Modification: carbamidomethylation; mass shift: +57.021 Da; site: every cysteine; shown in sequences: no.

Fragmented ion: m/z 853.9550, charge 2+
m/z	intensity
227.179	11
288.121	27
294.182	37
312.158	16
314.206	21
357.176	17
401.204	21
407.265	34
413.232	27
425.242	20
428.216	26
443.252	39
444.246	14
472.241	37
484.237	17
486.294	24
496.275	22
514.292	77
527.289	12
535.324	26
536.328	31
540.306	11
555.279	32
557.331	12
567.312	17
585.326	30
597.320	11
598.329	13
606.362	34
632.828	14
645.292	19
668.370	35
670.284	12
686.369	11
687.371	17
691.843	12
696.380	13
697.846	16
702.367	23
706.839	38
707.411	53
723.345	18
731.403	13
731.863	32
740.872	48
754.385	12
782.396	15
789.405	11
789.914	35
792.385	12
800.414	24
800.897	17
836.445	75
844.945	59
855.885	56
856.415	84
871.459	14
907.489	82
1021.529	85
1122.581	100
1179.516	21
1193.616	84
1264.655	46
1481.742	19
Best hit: LISEAATNAETAQIFK
Est. probability: 99%
Mass error: +4.0 ppm
Bonds covered: 13 of 15
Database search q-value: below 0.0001
Fragment annotation:
227.179 b2+
288.121 int. SEA
294.182 y2+
314.206 b3+
401.204 int. ISEA
407.265 y3+
425.242 b4-H2O+
443.252 b4+
486.294 a5+
496.275 b5-H2O+
514.292 b5+
535.324 y4+
557.331 a6+
567.312 b6-H2O+
585.326 b6+
597.320 y11++
606.362 y5+
632.828 y12++
668.370 b7-H2O+
686.369 b7+
707.411 y6+
731.863 y14-H2O++
740.872 y14++
782.396 b8-H2O+
800.414 b8+
836.445 y7+
844.945 precursor-H2O++
871.459 b9+
907.489 y8+
1021.529 y9+
1122.581 y10+
1193.616 y11+
1264.655 y12+

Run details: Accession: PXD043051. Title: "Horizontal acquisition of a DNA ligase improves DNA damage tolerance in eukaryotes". The sample comes from Adineta vaga. Bdelloid rotifer Adineta vaga was exposed to X-ray radiation and its soluble proteome was compared with non-irradiated animals at several times after irradiation. The aim was to find proteins induced by ionizing radiation, such as a horizontally acquired DNA ligase. Conditions of this sample: material: whole animal soluble protein extract. Protease used: trypsin. MS used: timsTOF Pro.